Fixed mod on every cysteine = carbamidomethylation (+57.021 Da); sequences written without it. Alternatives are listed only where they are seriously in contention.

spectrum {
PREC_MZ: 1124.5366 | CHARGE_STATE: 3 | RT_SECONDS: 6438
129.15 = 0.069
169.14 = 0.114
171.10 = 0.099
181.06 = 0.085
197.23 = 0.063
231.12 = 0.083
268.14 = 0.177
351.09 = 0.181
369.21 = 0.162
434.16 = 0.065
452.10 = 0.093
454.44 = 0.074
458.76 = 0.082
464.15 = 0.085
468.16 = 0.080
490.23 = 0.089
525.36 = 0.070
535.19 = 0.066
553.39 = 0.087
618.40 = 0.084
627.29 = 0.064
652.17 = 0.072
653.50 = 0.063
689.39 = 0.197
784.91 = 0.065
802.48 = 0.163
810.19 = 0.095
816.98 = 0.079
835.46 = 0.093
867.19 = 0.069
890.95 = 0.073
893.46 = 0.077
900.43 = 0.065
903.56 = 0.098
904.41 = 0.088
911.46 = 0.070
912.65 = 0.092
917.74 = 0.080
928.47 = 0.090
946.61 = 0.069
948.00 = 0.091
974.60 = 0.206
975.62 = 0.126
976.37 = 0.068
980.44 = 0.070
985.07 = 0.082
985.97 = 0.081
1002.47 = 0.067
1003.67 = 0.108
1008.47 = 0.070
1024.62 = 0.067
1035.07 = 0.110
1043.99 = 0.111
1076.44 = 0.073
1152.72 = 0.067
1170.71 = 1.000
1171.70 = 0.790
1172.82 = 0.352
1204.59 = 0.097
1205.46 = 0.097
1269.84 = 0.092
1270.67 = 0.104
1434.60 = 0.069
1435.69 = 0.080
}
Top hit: KKGSGEDDEEETETT(ph)PTSTVPVATIAQETLK, probability 0.40; KKGSGEDDEEETETTPTS(ph)TVPVATIAQETLK, probability 0.20; KKGSGEDDEEETETTPTST(ph)VPVATIAQETLK, probability 0.15; KKGSGEDDEEETETTPT(ph)STVPVATIAQETLK, probability 0.10
Positional isomers that this scan does not fully resolve.
Protein: Cap-associated protein CAF20 (CAF20, P12962)
Position in protein: 88-118
Marked peaks (top candidate): y4 490.23, y5 618.40, b12 2+ 653.50, y6 689.39, y7 802.48, b15-H3PO4 2+ 810.19, y8 903.56, b9-H2O 928.47, b9 946.61, y9 974.60, y9 iso1 975.62, y19-H3PO4 2+ 985.07, y11-H2O 1152.72, y11 1170.71, y11 iso1 1171.70, b11 or y22-H2O 2+ 1204.59, y12 1269.84, b13 1434.60

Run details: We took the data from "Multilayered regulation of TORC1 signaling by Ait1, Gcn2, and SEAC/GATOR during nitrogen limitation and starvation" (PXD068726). The sample derives from Saccharomyces cerevisiae. The study examines how the TORC1 regulators Ait1, Gcn2 and SEAC/GATOR tune TORC1 signalling in budding yeast as cells shift from glutamine to proline medium and then to complete nitrogen starvation. Phosphoproteomics, with total protein measured from the enrichment flow-through, is compared across mutant strains and nitrogen conditions. For digestion, trypsin was used. The instrument in this experiment was Orbitrap Fusion Lumos. MS2 resolution: low (0.5 m/z tolerance).